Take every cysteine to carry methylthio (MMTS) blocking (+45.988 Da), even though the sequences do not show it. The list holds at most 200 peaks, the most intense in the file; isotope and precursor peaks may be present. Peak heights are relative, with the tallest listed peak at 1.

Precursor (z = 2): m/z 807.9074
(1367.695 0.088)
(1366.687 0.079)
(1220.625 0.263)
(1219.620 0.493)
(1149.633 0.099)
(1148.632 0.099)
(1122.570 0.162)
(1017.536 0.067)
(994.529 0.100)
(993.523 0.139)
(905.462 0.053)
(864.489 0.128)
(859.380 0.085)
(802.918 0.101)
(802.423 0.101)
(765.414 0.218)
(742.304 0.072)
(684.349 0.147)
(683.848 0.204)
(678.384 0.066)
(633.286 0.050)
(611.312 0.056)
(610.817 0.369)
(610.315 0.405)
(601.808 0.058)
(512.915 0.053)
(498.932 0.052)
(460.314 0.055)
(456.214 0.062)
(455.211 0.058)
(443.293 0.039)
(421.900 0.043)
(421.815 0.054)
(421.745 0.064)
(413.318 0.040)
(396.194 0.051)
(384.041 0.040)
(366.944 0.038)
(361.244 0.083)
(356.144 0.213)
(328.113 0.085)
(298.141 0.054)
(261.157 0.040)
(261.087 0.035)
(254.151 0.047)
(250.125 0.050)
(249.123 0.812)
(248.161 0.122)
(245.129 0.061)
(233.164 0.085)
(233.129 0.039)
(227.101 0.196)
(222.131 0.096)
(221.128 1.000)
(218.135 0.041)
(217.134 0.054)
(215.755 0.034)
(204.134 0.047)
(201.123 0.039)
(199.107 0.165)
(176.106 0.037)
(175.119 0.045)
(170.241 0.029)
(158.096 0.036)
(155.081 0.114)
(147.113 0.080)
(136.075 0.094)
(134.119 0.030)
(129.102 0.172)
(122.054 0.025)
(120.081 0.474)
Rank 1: TFFPEEVSSMVLTK
Confidence: 0.99
Calculated monoisotopic mass: 1613.8011 Da; Mass error: -0.5 ppm; Backbone bonds with an ion: 11 of 13; Taxon: Diaphorina citri; Residues whose order the peaks leave open: T1-F2, S9-M10
Marked peaks: 120.081 immonium F, 129.102 y1-H2O+, 147.113 y1+, 199.107 PE-CO internal, 217.134 FP-CO internal, 221.128 a2+, 222.131 a2+ isotope, 227.101 PE internal, 245.129 FP internal, 248.161 y2+, 249.123 b2+, 250.125 b2+ isotope, 356.144 PEE internal, 361.244 y3+, 396.194 b3+, 455.211 PEEV internal, 460.314 y4+, 601.808 y11-NH3++, 610.315 y11++, 610.817 y11++ isotope, 678.384 y6+, 683.848 y12++, 684.349 y12++ isotope, 765.414 y7+, 864.489 y8+, 993.523 y9+, 994.529 y9+ isotope, 1122.570 y10+, 1219.620 y11+, 1220.625 y11+ isotope, 1366.687 y12+, 1367.695 y12+ isotope

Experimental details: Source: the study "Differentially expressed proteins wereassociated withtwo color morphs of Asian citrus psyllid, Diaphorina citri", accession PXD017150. The material is from Diaphorina citri. Digestion: trypsin. Acquisition instrument: Q Exactive.